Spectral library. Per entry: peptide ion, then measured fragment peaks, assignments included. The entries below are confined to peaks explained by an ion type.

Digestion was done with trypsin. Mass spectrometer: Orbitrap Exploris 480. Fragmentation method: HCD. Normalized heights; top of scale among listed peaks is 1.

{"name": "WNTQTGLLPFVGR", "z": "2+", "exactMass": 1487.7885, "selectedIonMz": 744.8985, "mzs": [575.331,959.567,1188.672,858.517,159.092,175.119,120.081,284.101,1087.606,688.407,301.126,232.139,101.071,1070.597], "intensities": [1.00,0.81,0.61,0.60,0.57,0.43,0.42,0.38,0.37,0.35,0.35,0.29,0.21,0.13], "label": ["y5","y9","y11","y8","immonium W","y1","immonium F","b2-NH3","y10","y6","b2","y2","immonium Q","y10-NH3"]}
Confidence in the match: very strong